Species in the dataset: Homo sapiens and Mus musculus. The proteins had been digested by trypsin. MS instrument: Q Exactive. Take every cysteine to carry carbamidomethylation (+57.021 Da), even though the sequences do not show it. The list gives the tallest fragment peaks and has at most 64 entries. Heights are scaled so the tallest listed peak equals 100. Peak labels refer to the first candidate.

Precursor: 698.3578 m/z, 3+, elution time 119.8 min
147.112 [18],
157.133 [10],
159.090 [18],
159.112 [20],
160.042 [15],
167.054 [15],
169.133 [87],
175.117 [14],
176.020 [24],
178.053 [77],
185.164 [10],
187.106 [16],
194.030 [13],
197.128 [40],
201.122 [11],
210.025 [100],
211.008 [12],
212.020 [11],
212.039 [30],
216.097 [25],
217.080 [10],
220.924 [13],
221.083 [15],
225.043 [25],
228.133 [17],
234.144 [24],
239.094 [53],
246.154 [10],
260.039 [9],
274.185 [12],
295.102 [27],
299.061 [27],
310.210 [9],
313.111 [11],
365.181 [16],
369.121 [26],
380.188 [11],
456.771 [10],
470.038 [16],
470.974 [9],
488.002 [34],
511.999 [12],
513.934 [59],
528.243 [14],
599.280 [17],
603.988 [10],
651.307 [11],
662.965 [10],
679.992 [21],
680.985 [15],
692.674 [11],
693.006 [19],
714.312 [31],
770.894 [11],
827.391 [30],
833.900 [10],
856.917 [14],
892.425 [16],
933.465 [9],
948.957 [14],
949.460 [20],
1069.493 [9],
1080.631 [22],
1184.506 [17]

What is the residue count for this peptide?
Its length is 18 residues.

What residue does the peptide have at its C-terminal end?
K (lysine).

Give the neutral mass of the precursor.
(m/z − 1.00728) × 3 = 2092.052 Da.

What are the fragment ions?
[(147.112, "y1"), (234.144, "y2"), (365.181, "y3"), (528.243, "y4"), (599.280, "y5"), (714.312, "y6"), (827.391, "y7"), (1069.493, "y9"), (1184.506, "y10"), (892.425, "y15++"), (948.957, "y16++"), (197.128, "b2"), (310.210, "b3"), (169.133, "a2"), (692.674, "p-NH3+++"), (693.006, "p-NH3+++ isotope"), (949.460, "y16++ isotope")]

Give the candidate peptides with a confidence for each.
PVLTKEQLDNQLDAYMSK (99%)

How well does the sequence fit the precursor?
The mass error is +0.2 ppm, as the calculated m/z is 698.3576.

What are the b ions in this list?
b2 and b3.